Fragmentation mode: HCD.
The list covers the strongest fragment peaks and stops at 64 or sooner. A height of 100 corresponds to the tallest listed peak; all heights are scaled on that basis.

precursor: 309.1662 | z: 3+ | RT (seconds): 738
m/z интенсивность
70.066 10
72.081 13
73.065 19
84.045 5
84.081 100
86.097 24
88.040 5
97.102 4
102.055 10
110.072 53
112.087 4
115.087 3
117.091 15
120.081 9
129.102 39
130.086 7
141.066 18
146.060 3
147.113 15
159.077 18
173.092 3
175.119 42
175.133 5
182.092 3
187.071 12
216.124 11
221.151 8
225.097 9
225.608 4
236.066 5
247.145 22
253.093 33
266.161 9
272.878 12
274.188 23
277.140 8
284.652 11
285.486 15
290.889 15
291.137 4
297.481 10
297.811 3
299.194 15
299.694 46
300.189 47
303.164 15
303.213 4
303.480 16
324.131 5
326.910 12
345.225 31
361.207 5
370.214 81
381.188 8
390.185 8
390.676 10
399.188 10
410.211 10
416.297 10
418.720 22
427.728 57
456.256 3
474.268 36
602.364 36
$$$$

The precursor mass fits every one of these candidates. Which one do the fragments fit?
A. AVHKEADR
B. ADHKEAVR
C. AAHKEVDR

Option B, ADHKEAVR. Matched b and y ions by option: 2 for A, 10 for B and 2 for C.

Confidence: 99%
Identified fragments:
| m/z | ion |
|---|---|
| 84.081 | imm(K-NH3) |
| 370.214 | y6++ |
| 427.728 | y7++ |
| 110.072 | imm(H) |
| 175.119 | y1 |
| 474.268 | y4 |
| 602.364 | y5 |
| 253.093 | DH internal |
| 345.225 | y3 |
| 274.188 | y2 |
| 418.720 | y7-H2O++ |
| 247.145 | y6+++ |
| 159.077 | a2 |
| 303.164 | precursor-H2O+++ |
| 285.486 | y7+++ |
| 72.081 | imm(V) |
| 187.071 | b2 |
| 102.055 | imm(E) |
| 225.097 | DH-CO internal |
| 266.161 | HK internal |
| 381.188 | DHK internal |
| 324.131 | b3 |
| 88.040 | imm(D) |
| 84.045 | imm(E-H2O) |
| 361.207 | y6-H2O++ |
| 291.137 | b5++ |
| 112.087 | imm(R-NH3) |
| 456.256 | y4-H2O |